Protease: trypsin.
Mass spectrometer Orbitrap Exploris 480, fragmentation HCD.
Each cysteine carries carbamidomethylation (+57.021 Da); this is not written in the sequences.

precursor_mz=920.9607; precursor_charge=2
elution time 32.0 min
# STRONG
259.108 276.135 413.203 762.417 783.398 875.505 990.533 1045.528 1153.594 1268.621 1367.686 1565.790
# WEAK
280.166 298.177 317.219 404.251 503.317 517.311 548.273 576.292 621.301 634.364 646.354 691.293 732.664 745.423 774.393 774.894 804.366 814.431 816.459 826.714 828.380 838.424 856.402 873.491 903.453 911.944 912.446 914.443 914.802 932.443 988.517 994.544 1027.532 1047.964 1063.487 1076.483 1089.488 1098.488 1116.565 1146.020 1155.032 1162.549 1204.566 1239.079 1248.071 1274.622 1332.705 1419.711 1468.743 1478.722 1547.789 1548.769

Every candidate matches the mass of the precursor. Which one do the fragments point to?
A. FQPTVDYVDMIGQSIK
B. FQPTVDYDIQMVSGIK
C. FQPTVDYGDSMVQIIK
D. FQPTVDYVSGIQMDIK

FQPTVDYDIQMVSGIK, listed as B.

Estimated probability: 99%
Explained peaks: 259.108 = b2-NH3; 276.135 = b2; 280.166 = PTV-H2O internal; 298.177 = PTV internal; 317.219 = y3; 404.251 = y4; 413.203 = PTVD internal; 503.317 = y5; 634.364 = y6; 691.293 = PTVDYD internal; 762.417 = y7; 774.393 = y14-H2O++; 774.894 = y14-H2O++ isotope; 783.398 = y14++; 838.424 = y15-H2O++; 875.505 = y8; 912.446 = p-NH3++; 990.533 = y9; 1153.594 = y10; 1268.621 = y11; 1367.686 = y12; 1468.743 = y13; 1547.789 = y14-H2O; 1548.769 = y14-NH3; 1565.790 = y14